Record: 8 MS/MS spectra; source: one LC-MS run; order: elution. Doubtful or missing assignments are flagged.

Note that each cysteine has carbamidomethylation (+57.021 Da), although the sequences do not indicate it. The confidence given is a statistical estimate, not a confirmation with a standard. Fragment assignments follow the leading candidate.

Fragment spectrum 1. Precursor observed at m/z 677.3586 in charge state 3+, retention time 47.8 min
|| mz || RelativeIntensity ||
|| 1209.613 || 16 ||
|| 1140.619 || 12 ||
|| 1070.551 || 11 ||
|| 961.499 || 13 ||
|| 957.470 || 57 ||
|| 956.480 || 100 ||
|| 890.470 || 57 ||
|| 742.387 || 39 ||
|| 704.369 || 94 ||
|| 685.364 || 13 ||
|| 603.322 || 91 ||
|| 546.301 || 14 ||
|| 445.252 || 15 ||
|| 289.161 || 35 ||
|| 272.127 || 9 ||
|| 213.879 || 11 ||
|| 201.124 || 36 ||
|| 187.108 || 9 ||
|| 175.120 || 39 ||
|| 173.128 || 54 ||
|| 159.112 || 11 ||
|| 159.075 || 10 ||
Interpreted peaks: [(175.120, "y1"), (289.161, "y3"), (445.252, "y5"), (546.301, "y6"), (603.322, "y7"), (704.369, "y8"), (890.470, "y10"), (961.499, "y11"), (685.364, "b6"), (742.387, "b7"), (956.480, "b9"), (1209.613, "b12-H2O"), (159.075, "int. AS"), (159.112, "int. SV-CO"), (173.128, "int. VT-CO"), (187.108, "int. SV"), (201.124, "int. VT"), (272.127, "int. GVD")]
Match: RLASQQ(deam)GVDLASVTGTGVGGR
Certainty: weak, 50%
Other contenders: RLASQ(deam)QGVDLASVTGTGVGGR (weak, 45%)
The site of the modification is ambiguous.
Observed mass: 2029.054 Da

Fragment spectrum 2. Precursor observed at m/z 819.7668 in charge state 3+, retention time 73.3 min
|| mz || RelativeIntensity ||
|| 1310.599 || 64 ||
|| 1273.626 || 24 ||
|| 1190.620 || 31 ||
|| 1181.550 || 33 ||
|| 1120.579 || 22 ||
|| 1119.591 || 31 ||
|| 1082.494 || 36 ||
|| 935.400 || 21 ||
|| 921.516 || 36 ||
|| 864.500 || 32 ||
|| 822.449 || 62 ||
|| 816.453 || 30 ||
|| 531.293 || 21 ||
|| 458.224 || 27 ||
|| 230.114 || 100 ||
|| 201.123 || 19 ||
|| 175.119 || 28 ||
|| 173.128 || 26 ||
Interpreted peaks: [(175.119, "y1"), (531.293, "y5"), (816.453, "y8"), (1190.620, "y12"), (822.449, "b8"), (921.516, "b9")]
Match: RPAAPLTDVVVM(ox)ADSTATIADVAR at M+1
Certainty: strong, 90%
Other contenders: none close
PTMs: oxidation on M12
Intensity explained: 32%
Observed mass: 2456.279 Da (M+1 peak)

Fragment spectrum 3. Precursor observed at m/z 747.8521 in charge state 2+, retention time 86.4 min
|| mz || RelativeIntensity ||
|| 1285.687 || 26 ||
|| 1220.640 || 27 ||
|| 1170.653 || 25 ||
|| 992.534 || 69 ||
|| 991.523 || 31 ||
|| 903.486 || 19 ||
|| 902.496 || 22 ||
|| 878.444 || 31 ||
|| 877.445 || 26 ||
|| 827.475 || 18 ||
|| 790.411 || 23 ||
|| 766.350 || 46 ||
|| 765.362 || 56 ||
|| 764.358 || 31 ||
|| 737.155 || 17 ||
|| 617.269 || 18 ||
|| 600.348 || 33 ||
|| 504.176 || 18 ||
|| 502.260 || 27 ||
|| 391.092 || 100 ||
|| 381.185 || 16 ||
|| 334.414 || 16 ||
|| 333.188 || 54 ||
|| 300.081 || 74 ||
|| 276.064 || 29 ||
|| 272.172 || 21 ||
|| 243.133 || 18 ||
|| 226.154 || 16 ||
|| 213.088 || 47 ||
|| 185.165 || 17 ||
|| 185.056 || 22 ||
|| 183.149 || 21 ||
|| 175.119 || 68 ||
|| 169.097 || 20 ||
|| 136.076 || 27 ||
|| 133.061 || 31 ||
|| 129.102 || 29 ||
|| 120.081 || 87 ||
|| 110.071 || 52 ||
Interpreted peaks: [(175.119, "y1"), (502.260, "y4"), (764.358, "y6"), (877.445, "y7"), (276.064, "b2"), (391.092, "b3"), (504.176, "b4"), (617.269, "b5"), (120.081, "F immonium"), (765.362, "y6 M+1"), (878.444, "y7 M+1")]
Match: DCDILIFDEPTR at M+1
Certainty: very strong, 99%
Other contenders: none close
PTMs: only the fixed ones
Intensity explained: 37%
Observed mass: 1493.690 Da (M+1 peak)

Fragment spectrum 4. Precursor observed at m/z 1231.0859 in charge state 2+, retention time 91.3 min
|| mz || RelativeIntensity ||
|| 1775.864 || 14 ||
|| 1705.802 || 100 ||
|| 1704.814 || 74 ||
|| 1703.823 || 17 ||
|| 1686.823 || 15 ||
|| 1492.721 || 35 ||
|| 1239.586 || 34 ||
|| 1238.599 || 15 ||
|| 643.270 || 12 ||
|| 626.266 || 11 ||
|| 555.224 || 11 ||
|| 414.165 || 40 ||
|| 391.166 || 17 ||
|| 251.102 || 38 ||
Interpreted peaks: [(1238.599, "y11"), (1703.823, "y16"), (251.102, "b2"), (414.165, "b3"), (1704.814, "y16 M+1")]
Match: SYYISAAPDGPVSFGQLDSIEDK at M+2
Certainty: weak, 40%
Other contenders: SYYISAAPDGPVSFGQ(deam)LDSIEDK at M+1 (very weak, 20%)
The extra dalton could be deamidation or an isotope peak.
Observed mass: 2460.157 Da (M+2 peak)

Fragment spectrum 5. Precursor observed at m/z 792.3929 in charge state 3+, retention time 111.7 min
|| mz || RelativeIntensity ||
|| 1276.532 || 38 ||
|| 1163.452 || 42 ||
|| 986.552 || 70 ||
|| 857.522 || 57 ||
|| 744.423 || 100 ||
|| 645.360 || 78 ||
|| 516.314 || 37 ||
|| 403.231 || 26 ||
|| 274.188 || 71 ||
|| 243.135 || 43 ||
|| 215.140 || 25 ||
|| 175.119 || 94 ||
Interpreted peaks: [(175.119, "y1"), (274.188, "y2"), (403.231, "y3"), (516.314, "y4"), (645.360, "y5"), (744.423, "y6"), (857.522, "y7"), (986.552, "y8"), (1163.452, "b10"), (1276.532, "b11"), (215.140, "int. EI-CO"), (243.135, "int. EI")]
Match: NKSDMVDDEEILELVELEVR
Certainty: very strong, 99%
Other contenders: none close
PTMs: none
Intensity explained: 100%
Observed mass: 2374.157 Da

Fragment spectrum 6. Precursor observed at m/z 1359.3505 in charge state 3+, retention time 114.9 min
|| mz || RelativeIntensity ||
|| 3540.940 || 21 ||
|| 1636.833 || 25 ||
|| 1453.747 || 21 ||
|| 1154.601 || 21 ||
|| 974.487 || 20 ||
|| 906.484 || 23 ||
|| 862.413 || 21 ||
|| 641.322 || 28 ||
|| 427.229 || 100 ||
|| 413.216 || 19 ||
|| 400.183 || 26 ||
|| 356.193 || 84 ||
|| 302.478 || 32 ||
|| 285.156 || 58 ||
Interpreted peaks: [(906.484, "y8"), (356.193, "b3"), (427.229, "b4"), (641.322, "b6"), (974.487, "b9"), (1453.747, "b14"), (1636.833, "b16-NH3"), (285.156, "int. NAV"), (400.183, "int. NAVD"), (413.216, "int. QNAV")]
Match: LQNAVDYGLTAGIHSLDSDEVATWLDRVEAGNLYVNR at M+1
Certainty: weak, 60%
Other contenders: none close
Observed mass: 4075.030 Da (M+1 peak)

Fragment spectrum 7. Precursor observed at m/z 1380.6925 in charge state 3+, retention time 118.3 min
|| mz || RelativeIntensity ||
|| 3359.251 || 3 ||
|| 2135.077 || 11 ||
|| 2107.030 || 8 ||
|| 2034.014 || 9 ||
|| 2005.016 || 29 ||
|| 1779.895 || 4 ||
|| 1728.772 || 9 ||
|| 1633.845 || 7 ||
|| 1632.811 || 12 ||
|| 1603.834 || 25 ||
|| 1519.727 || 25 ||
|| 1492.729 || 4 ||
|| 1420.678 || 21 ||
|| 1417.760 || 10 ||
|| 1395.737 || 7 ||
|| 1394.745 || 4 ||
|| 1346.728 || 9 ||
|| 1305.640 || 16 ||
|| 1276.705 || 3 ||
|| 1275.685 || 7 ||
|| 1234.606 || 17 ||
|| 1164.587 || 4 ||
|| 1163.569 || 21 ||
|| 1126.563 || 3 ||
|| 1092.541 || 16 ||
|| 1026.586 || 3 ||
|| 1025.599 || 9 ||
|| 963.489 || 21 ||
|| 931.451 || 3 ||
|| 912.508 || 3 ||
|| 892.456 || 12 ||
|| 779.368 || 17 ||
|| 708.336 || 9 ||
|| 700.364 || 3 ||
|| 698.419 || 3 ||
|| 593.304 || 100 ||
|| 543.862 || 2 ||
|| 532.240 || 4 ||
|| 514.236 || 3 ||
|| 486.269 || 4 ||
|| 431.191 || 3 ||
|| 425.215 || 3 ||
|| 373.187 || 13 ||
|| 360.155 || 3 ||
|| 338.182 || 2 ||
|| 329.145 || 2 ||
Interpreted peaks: [(338.182, "y2"), (425.215, "y3"), (593.304, "y5"), (708.336, "y6"), (779.368, "y7"), (892.456, "y8"), (963.489, "y9"), (1092.541, "y10"), (1163.569, "y11"), (1234.606, "y12"), (1305.640, "y13"), (1420.678, "y14"), (1519.727, "y15"), (1632.811, "y16"), (1779.895, "y17"), (2005.016, "y19"), (698.419, "b7"), (912.508, "b9"), (1025.599, "b10"), (1275.685, "b12"), (1346.728, "b13"), (1417.760, "b14"), (1603.834, "b16"), (2034.014, "b20"), (2135.077, "b21"), (329.145, "int. AAGE"), (360.155, "int. PDF"), (373.187, "int. PQF"), (431.191, "int. PDFA"), (486.269, "int. PQFI"), (532.240, "int. PDFAT"), (700.364, "int. PQFIVD")]
Match: ALKAEGKDVISYAAGEPDFATPQFIVDAAAEALADPASYR at M+1
Certainty: strong, 90%
Other contenders: ALKAEGKDVISYAAGEPDFATPQ(deam)FIVDAAAEALADPASYR (very weak, 5%)
The extra dalton could be deamidation or an isotope peak.
PTMs: none
Intensity explained: 88%
Observed mass: 4139.056 Da (M+1 peak)

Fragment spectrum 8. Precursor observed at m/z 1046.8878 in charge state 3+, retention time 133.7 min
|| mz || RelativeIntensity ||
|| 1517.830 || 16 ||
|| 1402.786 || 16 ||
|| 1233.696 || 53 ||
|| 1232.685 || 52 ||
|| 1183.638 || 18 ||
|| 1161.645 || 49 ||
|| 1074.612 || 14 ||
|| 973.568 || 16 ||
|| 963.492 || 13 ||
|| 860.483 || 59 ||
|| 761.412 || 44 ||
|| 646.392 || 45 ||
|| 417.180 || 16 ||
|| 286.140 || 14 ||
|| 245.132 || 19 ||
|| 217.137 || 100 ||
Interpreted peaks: [(646.392, "y6"), (761.412, "y7"), (860.483, "y8"), (973.568, "y9"), (1074.612, "y10"), (1161.645, "y11"), (1232.685, "y12"), (1402.786, "y14"), (1517.830, "y15"), (245.132, "b2"), (417.180, "b4"), (217.137, "a2"), (286.140, "int. LGD"), (1233.696, "y12 M+1")]
Match: MLGDSVAVYLADGLSKDGIASTIVDATSLVR at M+1
Certainty: strong, 90%
Other contenders: none close
PTMs: none
Intensity explained: 94%
Observed mass: 3137.642 Da (M+1 peak)

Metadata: The sample analysed here came from Microbacterium sp. Enzymatic digestion was performed using trypsin. What were the spectra measured on? Q Exactive HF.